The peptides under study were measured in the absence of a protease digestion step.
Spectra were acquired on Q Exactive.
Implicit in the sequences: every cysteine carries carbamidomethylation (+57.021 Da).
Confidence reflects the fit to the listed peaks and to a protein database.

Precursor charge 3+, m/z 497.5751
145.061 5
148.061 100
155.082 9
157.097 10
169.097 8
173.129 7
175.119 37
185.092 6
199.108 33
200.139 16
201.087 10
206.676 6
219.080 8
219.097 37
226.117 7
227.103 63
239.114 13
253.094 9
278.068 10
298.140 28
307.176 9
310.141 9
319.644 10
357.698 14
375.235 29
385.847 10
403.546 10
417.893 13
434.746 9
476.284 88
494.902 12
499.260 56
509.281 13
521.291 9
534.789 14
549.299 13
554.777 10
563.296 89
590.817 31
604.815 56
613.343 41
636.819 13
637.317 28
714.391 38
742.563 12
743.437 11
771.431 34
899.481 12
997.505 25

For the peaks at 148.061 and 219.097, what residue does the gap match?
Here the gap is 71.036, a match for alanine (A) with its residue mass of 71.037.

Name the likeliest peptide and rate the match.
NLRKMGAPEAGM(ox)AE [0.99]

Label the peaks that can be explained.
y1+	148.06
a2+	200.14
y2-H2O+	201.09
y2+	219.10
int. GAP	226.12
int. APE	298.14
b8++	434.75
b9++	499.26
b10++	534.79
b11-NH3++	554.78
b11++	563.30
b12++	636.82
a7+	743.44
b7+	771.43

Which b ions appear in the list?
b7, b8, b9, b10, b11 and b12.

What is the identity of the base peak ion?
m/z 148.061 is assigned as y1+, that is, the last residue (E), charge 1+.

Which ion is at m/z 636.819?
The identity of the m/z 636.819 peak is b12++: the first 12 residues (NLRKMGAPEAGM), charge 2+.